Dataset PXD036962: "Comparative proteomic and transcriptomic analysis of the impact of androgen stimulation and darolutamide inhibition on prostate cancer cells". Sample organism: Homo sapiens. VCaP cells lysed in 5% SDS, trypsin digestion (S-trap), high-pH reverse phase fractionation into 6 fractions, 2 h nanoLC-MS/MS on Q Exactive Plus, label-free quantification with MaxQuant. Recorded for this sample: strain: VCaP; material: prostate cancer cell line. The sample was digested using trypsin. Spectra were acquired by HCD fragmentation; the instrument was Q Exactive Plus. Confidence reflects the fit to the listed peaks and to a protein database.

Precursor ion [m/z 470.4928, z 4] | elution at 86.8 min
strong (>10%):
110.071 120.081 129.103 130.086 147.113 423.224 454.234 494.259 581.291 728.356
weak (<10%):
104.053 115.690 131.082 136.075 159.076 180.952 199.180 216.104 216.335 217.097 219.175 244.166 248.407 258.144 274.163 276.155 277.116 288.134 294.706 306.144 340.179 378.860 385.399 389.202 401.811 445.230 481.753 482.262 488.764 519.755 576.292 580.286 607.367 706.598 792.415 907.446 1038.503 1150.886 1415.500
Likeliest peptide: ADKQHVLDMLFSAFEK
ID confidence: very strong, 99%
Alternative assignments: none
Theoretical neutral mass: 1877.9346 Da
Bond coverage: 10 of 15
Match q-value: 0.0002
From protein: General transcription factor IIF subunit 2 (GTF2F2, P13984)
Protein positions: 178-193
Taxon: Homo sapiens
Peaks accounted for: 120.081 is imm(F), 454.234 is b8^2, 581.291 is y5, 129.103 is y1-18, 423.224 is y3, 147.113 is y1, 494.259 is y4, 110.071 is imm(H), 130.086 is y1-17, 728.356 is y6, 258.144 is y2-18, 519.755 is b9^2, 104.053 is imm(M), 276.155 is y2, 306.144 is int(FSA), 1038.503 is b9, 580.286 is b5, 159.076 is a2, 288.134 is int(FSA-18), 576.292 is b10^2, 340.179 is b6^2, 445.230 is b8-18^2, 277.116 is int(FE)